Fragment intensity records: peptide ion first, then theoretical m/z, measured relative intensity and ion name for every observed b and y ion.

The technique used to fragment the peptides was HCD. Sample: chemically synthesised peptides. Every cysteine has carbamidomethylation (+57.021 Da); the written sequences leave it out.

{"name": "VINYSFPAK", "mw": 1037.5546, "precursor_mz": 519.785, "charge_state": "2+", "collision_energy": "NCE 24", "peaks": [[147.113,0.04,"y1"],[213.160,0.26,"b2"],[315.203,0.08,"y3"],[327.203,0.07,"b3"],[413.708,0.03,"y7(2+)"],[462.271,0.05,"y4"],[470.250,0.04,"y8(2+)"],[490.266,0.02,"b4"],[549.303,0.13,"y5"],[712.366,0.15,"y6"],[826.409,1.00,"y7"],[939.493,0.09,"y8"]]}

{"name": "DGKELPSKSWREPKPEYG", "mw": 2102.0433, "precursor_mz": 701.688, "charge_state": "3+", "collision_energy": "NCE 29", "peaks": [[173.056,0.01,"b2"],[239.103,0.16,"y2"],[297.150,0.03,"y5(2+)"],[301.151,0.12,"b3"],[368.145,0.02,"y3"],[430.193,0.33,"b4"],[465.198,0.31,"y4"],[488.248,0.01,"y8(2+)"],[543.277,0.25,"b5"],[581.288,0.01,"y9(2+)"],[624.804,0.03,"y10(2+)"],[688.852,0.02,"y11(2+)"],[690.346,0.11,"y6"],[707.360,0.07,"b12(2+)"],[732.367,0.04,"y12(2+)"],[780.894,1.00,"y13(2+)"],[819.934,0.22,"b14(2+)"],[837.436,0.41,"y14(2+)"],[855.457,0.04,"b8"],[868.460,0.02,"b15(2+)"],[901.957,0.41,"y15(2+)"],[932.981,0.11,"b16(2+)"],[1161.569,0.03,"y9"],[1248.601,0.03,"y10"]]}

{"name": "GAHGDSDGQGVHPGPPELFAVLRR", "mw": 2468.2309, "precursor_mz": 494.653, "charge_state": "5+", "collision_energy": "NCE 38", "peaks": [[129.066,0.04,"b2"],[175.119,0.30,"y1"],[263.106,0.02,"b6(2+)"],[266.125,0.17,"b3"],[272.190,0.01,"y4(2+)"],[307.708,0.04,"y5(2+)"],[320.620,0.02,"b7(2+)"],[323.146,0.06,"b4"],[331.220,0.02,"y2"],[349.130,0.03,"b8(2+)"],[367.557,0.02,"y9(3+)"],[381.243,0.15,"y6(2+)"],[399.908,0.04,"y10(3+)"],[437.785,0.21,"y7(2+)"],[438.173,0.12,"b5"],[444.304,0.04,"y3"],[496.953,0.02,"y13(3+)"],[502.306,0.10,"y8(2+)"],[525.205,0.14,"b6"],[543.373,0.03,"y4"],[548.983,0.01,"y15(3+)"],[550.832,0.34,"y9(2+)"],[559.734,0.02,"b12(2+)"],[599.359,0.27,"y10(2+)"],[614.410,0.06,"y5"],[627.870,0.34,"y11(2+)"],[636.771,0.04,"b14(2+)"],[640.232,0.07,"b7"],[676.396,1.00,"y12(2+)"],[697.254,0.07,"b8"],[744.925,0.02,"y13(2+)"],[761.478,0.05,"y6"],[874.562,0.03,"y7"],[981.402,0.01,"b11"],[1100.657,0.04,"y9"],[1197.710,0.02,"y10"],[1254.732,0.01,"y11"]]}

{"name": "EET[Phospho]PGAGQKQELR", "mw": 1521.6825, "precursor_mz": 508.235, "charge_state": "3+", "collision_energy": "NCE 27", "peaks": [[175.119,0.03,"y1"],[259.092,0.04,"b2"],[288.203,0.11,"y2"],[337.203,0.06,"y5(2+)"],[417.246,0.06,"y3"],[429.743,0.20,"y7(2+)"],[440.106,0.03,"b3"],[465.262,0.11,"y8(2+)"],[493.773,0.32,"y9(2+)"],[542.299,1.00,"y10(2+)"],[545.304,0.10,"y4"],[632.806,0.04,"y11(2+)"],[673.399,0.04,"y5"],[858.479,0.01,"y7"],[929.516,0.01,"y8"]]}

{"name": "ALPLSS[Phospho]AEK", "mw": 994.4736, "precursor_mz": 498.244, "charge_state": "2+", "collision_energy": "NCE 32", "peaks": [[147.113,0.21,"y1"],[185.128,0.19,"b2"],[276.155,0.02,"y2"],[282.181,0.02,"b3"],[347.193,0.06,"y3"],[406.184,1.00,"y7(2+)"],[601.223,0.13,"y5"],[714.307,0.18,"y6"],[811.360,0.41,"y7"]]}

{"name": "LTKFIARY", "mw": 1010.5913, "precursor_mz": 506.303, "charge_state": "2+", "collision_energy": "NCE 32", "peaks": [[182.081,0.06,"y1"],[215.139,0.08,"b2"],[338.182,0.02,"y2"],[343.234,0.02,"b3"],[399.237,0.26,"y6(2+)"],[409.219,0.13,"y3"],[415.766,0.02,"b7(2+)"],[449.761,0.16,"y7(2+)"],[490.302,0.06,"b4"],[522.303,0.36,"y4"],[669.372,1.00,"y5"],[797.467,0.39,"y6"],[898.515,0.15,"y7"]]}

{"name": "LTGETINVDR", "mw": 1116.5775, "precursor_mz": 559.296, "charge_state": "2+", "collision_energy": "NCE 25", "peaks": [[175.119,0.05,"y1"],[215.139,0.39,"b2"],[272.160,0.01,"b3"],[290.146,0.05,"y2"],[359.198,0.02,"y6(2+)"],[389.214,0.04,"y3"],[401.203,0.08,"b4"],[452.230,0.02,"y8(2+)"],[502.251,0.03,"b5"],[502.754,0.15,"y9(2+)"],[503.257,0.27,"y4"],[615.335,0.02,"b6"],[616.341,0.19,"y5"],[717.389,0.36,"y6"],[846.432,0.08,"y7"],[903.453,1.00,"y8"],[1004.501,0.26,"y9"]]}

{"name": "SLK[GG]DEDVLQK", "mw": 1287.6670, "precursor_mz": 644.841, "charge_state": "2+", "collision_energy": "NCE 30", "peaks": [[147.113,0.25,"y1"],[201.123,0.17,"b2"],[275.171,0.24,"y2"],[388.255,0.25,"y3"],[443.261,0.52,"b3"],[487.324,0.17,"y4"],[507.759,0.02,"b8(2+)"],[544.783,1.00,"y8(2+)"],[558.288,0.05,"b4"],[571.788,0.01,"b9(2+)"],[601.325,0.20,"y9(2+)"],[602.351,0.12,"y5"],[687.331,0.02,"b5"],[731.393,0.24,"y6"],[802.358,0.05,"b6"],[846.420,0.99,"y7"],[901.426,0.12,"b7"],[1014.510,0.08,"b8"],[1088.558,0.51,"y8"],[1142.569,0.05,"b9"]]}

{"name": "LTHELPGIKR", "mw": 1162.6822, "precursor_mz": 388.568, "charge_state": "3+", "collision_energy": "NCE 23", "peaks": [[175.119,0.04,"y1"],[208.653,0.01,"y3(2+)"],[215.139,0.14,"b2"],[285.690,0.20,"y5(2+)"],[303.214,0.05,"y2"],[342.232,0.06,"y6(2+)"],[352.198,0.05,"b3"],[406.753,0.14,"y7(2+)"],[416.298,0.02,"y3"],[473.319,0.10,"y4"],[475.283,1.00,"y8(2+)"],[481.241,0.07,"b4"],[525.806,0.36,"y9(2+)"],[570.372,0.14,"y5"],[594.325,0.05,"b5"],[683.456,0.05,"y6"],[748.399,0.01,"b7"],[812.499,0.05,"y7"]]}

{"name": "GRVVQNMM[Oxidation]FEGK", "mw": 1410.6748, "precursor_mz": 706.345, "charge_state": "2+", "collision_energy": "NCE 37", "peaks": [[147.113,0.33,"y1"],[204.134,1.00,"y2"],[214.130,0.16,"b2"],[313.198,0.06,"b3"],[327.688,0.11,"b6(2+)"],[333.177,0.22,"y3"],[393.208,0.17,"b7(2+)"],[412.267,0.17,"b4"],[466.726,0.03,"b8(2+)"],[480.245,0.16,"y4"],[540.325,0.20,"b5"],[627.281,0.04,"y5"],[654.368,0.61,"b6"],[785.409,0.49,"b7"],[932.444,0.24,"b8"],[1079.512,0.03,"b9"],[1208.555,0.07,"b10"]]}

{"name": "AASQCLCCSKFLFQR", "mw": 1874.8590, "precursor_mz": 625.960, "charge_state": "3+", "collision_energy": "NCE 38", "peaks": [[143.081,0.61,"b2"],[175.119,0.38,"y1"],[230.114,0.08,"b3"],[303.178,0.24,"y2"],[419.750,0.03,"y6(2+)"],[450.246,0.60,"y3"],[463.266,0.05,"y7(2+)"],[518.203,0.03,"b5"],[543.282,0.18,"y8(2+)"],[563.330,0.61,"y4"],[623.297,0.56,"y9(2+)"],[679.839,0.27,"y10(2+)"],[710.398,1.00,"y5"],[759.854,0.43,"y11(2+)"],[823.884,0.02,"y12(2+)"],[838.493,0.31,"y6"],[867.400,0.08,"y13(2+)"],[925.525,0.50,"y7"],[1085.556,0.53,"y8"],[1245.587,0.59,"y9"],[1358.671,0.15,"y10"],[1518.701,0.08,"y11"]]}

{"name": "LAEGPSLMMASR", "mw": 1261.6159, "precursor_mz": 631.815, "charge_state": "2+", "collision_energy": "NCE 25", "peaks": [[175.119,0.03,"y1"],[185.128,0.79,"b2"],[262.151,0.12,"y2"],[314.171,0.30,"b3"],[333.188,0.17,"y3"],[371.193,0.23,"b4"],[446.723,0.37,"y8(2+)"],[464.229,0.28,"y4"],[475.233,0.26,"y9(2+)"],[539.755,0.55,"y10(2+)"],[555.277,0.04,"b6"],[575.273,0.25,"y11(2+)"],[595.269,0.67,"y5"],[668.361,0.07,"b7"],[708.353,0.17,"y6"],[795.385,0.11,"y7"],[799.402,0.04,"b8"],[892.438,0.82,"y8"],[930.442,0.03,"b9"],[949.459,1.00,"y9"],[1001.479,0.01,"b10"],[1078.502,0.61,"y10"],[1149.539,0.11,"y11"]]}

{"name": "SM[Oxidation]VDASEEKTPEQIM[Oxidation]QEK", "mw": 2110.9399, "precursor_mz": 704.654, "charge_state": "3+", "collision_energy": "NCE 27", "peaks": [[147.113,0.02,"y1"],[235.075,0.67,"b2"],[276.155,0.01,"y2"],[334.143,0.16,"b3"],[404.214,0.02,"y3"],[449.170,0.07,"b4"],[509.747,0.16,"y8(2+)"],[520.207,0.05,"b5"],[547.737,0.03,"b10(2+)"],[551.249,0.06,"y4"],[560.271,0.04,"y9(2+)"],[607.239,0.02,"b6"],[624.319,0.03,"y10(2+)"],[664.333,0.04,"y5"],[688.840,0.08,"y11(2+)"],[753.361,0.07,"y12(2+)"],[792.392,0.06,"y6"],[796.877,0.26,"y13(2+)"],[832.396,0.27,"y14(2+)"],[865.324,0.02,"b8"],[889.909,0.71,"y15(2+)"],[921.435,0.03,"y7"],[939.443,1.00,"y16(2+)"],[993.419,0.02,"b9"],[1018.487,0.25,"y8"],[1094.467,0.04,"b10"],[1119.535,0.08,"y9"],[1247.630,0.02,"y10"]]}

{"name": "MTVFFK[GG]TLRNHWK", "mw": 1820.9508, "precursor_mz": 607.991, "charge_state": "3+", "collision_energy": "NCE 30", "peaks": [[147.113,0.06,"y1"],[233.095,0.26,"b2"],[332.164,0.04,"b3"],[333.192,0.17,"y2"],[470.251,0.04,"y3"],[477.767,0.02,"y7(2+)"],[584.294,0.02,"y4"],[598.836,0.14,"y8(2+)"],[672.370,0.42,"y9(2+)"],[740.395,0.03,"y5"],[745.904,1.00,"y10(2+)"],[795.439,0.89,"y11(2+)"],[845.962,0.71,"y12(2+)"],[853.479,0.02,"y6"],[954.527,0.07,"y7"],[1196.665,0.02,"y8"],[1343.733,0.02,"y9"]]}